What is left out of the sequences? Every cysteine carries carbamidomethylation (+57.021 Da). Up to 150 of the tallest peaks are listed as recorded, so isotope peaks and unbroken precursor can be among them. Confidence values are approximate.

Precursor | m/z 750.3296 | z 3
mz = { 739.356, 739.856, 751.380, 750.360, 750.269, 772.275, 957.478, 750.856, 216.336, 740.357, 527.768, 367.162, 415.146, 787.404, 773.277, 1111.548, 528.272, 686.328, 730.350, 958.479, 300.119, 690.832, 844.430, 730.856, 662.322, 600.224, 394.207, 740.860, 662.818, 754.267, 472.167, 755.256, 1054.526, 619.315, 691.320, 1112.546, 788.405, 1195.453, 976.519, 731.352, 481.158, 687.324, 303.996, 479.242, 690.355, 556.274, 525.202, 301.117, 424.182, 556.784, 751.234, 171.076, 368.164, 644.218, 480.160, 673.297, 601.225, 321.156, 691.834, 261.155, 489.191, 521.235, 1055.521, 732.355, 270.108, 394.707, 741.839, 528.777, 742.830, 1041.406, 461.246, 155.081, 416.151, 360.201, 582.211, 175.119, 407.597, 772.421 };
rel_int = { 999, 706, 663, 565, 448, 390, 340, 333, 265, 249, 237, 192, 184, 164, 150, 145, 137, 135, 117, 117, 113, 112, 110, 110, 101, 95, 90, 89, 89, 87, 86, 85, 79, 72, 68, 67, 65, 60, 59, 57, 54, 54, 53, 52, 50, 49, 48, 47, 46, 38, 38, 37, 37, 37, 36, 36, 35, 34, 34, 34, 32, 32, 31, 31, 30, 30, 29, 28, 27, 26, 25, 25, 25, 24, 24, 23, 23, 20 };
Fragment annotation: 175.12 [y1 +R]; 360.20 [y3 +GQ]; 461.25 [y4 +T]; 619.32 [y6 +GT]; 690.36 [y7 +A]; 787.40 [y8 +P]; 394.21 [y8++]; 844.43 [y9 +G]; 957.48 [y10 +P[+15.9949]]; 479.24 [y10++]; 1054.53 [y11 +P]; 527.77 [y11++]; 1111.55 [y12 +G]; 556.27 [y12++]; 662.32 [y14++ +PD]; 690.83 [y15++ +G]; 739.36 [y16++ +P]; 472.17 [b5]; 644.22 [b7 +DG]; 772.28 [b8 +Q]; 1195.45 [b13]; 730.35 [y16-H2O++]; 754.27 [b8-H2O]; 755.26 [b8-NH3]; 155.08 [internal PG]; 171.08 [internal P[+15.9949]G]; 270.11 [internal GPD]; 300.12 [internal P[+15.9949]GE]; 301.12 [internal DGQ]; 367.16 [internal PGPD]; 415.15 [internal DP[+15.9949]GE]; 424.18 [internal PGPDG]; 521.24 [internal PGPDGP]; 600.22 [internal P[+15.9949]GEDGQ]; 368.16 [internal PGPD isotope]; 394.71 [y8++ isotope]; 416.15 [internal DP[+15.9949]GE isotope]; 528.27 [y11++ isotope]; 528.78 [y11++ 2nd isotope]; 601.23 [internal P[+15.9949]GEDGQ isotope]; 662.82 [y14++ isotope]; 730.86 [y16-H2O++ isotope]; 731.35 [y16-H2O++ 2nd isotope]; 739.86 [y16++ isotope]; 740.36 [y16++ 2nd isotope]; 740.86 [y16++ 3rd isotope]; 773.28 [b8 isotope]; 788.41 [y8 isotope]; 958.48 [y10 isotope]; 1055.52 [y11 isotope]; 1112.55 [y12 isotope]
First choice: GDP[+15.9949]GEDGQPGPDGPP[+15.9949]GPAGTTGQR (possible, 60%); alternatively another sequence or form (possible, 40%)

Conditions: Sample origin: Bos taurus. Sample details: material: testes parenchyma. The digest was prepared with trypsin. The instrument was Q Exactive, and the fragmentation method was HCD.